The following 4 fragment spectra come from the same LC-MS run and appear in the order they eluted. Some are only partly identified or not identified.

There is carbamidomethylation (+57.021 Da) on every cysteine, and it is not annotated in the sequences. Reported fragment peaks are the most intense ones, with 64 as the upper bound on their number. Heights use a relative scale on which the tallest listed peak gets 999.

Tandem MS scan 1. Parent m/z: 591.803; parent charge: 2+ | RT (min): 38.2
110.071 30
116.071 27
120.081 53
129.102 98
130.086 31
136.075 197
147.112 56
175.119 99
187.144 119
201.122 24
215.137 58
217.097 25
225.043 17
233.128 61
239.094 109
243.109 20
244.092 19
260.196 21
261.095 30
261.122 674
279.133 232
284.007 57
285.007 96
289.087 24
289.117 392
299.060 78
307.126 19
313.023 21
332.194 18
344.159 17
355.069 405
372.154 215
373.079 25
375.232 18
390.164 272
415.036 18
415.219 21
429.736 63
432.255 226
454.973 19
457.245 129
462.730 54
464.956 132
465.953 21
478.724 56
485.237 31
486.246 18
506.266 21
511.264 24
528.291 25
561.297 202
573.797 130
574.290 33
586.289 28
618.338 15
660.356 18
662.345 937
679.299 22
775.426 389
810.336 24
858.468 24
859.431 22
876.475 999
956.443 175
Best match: (ac)-TYTITEGSLR
Conf.: 99%
Also possible: none found
Fragment matches: 175.12 y1; 375.23 y3; 432.26 y4; 561.30 y5; 662.35 y6; 775.43 y7; 876.48 y8; 307.13 b2; 858.47 y8-H2O; 429.74 y8-H2O++; 511.26 y9-H2O++; 289.12 b2-H2O; 390.16 b3-H2O; 116.07 a1; 279.13 a2; 187.14 internal-TI-CO; 201.12 internal-SL; 215.14 internal-TI; 136.08 imm Y

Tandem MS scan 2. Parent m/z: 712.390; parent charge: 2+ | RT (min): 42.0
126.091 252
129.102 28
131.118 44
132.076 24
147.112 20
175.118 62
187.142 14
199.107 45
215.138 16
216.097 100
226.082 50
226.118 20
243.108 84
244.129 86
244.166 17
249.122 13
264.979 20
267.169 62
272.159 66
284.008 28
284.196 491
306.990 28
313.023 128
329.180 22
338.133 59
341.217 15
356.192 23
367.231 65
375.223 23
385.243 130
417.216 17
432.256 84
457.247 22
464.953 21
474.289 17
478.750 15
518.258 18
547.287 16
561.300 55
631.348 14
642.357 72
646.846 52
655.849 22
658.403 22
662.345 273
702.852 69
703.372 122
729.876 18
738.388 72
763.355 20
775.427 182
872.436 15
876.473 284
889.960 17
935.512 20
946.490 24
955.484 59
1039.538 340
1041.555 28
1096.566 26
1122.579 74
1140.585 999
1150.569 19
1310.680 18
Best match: (ac)-IKTYTITEGSLR
Conf.: 55%
Also possible: IK(ac)TYTITEGSLR, probability 45%
Too few site-determining ions to place the modification firmly.
Fragment matches (top candidate): 175.12 y1; 432.26 y4; 561.30 y5; 662.35 y6; 775.43 y7; 876.47 y8; 1039.54 y9; 1140.59 y10; 284.20 b2; 385.24 b3; 1122.58 y10-H2O; 267.17 b2-NH3; 367.23 b3-H2O; 631.35 b5-H2O; 187.14 internal-TI-CO; 215.14 internal-TI

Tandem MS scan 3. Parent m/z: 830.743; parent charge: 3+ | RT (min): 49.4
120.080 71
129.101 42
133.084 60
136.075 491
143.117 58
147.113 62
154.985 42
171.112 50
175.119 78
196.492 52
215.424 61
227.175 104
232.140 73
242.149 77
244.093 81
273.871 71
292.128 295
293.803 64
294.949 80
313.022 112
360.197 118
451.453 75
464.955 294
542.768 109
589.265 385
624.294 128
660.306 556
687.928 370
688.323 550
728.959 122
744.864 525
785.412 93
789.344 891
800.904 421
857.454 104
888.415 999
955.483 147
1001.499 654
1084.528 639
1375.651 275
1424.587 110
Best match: AVLDREEAAEYQLLVEANDQGR isolated at M+1
Conf.: 90%
Also possible: none found
Fragment matches: 175.12 y1; 232.14 y2; 360.20 y3; 589.27 y5; 660.31 y6; 789.34 y7; 888.42 y8; 1001.50 y9; 171.11 b2; 955.48 b9; 1084.53 b10; 542.77 b10++; 624.29 b11++; 1375.65 b12; 688.32 b12++; 744.86 b13++; 143.12 a2; 227.18 internal-LL; 242.15 internal-QL; 244.09 internal-DQ; 292.13 internal-YQ; 136.08 imm Y

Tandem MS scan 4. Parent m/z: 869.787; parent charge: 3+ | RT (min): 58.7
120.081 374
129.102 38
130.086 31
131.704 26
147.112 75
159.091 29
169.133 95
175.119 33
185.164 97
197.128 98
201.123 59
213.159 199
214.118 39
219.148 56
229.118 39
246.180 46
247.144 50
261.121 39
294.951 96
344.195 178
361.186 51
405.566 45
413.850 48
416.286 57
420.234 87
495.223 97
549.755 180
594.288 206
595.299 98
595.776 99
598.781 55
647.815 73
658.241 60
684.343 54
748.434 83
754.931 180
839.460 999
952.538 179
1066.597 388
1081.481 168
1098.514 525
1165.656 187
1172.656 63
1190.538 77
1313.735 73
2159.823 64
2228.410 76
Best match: VIVEDQNDNAPVFVNLPYYAVVK isolated at M+1
Conf.: 90%
Also possible: none found
Fragment matches: 147.11 y1; 246.18 y2; 416.29 y4; 839.46 y7; 420.23 y7++; 952.54 y8; 1066.60 y9; 1165.66 y10; 754.93 y13++; 213.16 b2; 684.34 b6; 1098.51 b10; 129.10 y1-H2O; 130.09 y1-NH3; 1081.48 b10-NH3; 185.16 a2; 169.13 internal-PV-CO; 197.13 internal-PV; 201.12 internal-VE-CO; 214.12 internal-VN; 219.15 internal-VF-CO; 229.12 internal-VE; 247.14 internal-VF; 261.12 internal-PY; 344.20 internal-PVF; 361.19 internal-FVN; 495.22 internal-PYYA; 594.29 internal-PYYAV; 120.08 imm F

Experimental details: Derived from Homo sapiens. Proteolytic enzyme: trypsin. The spectra were recorded with HCD fragmentation.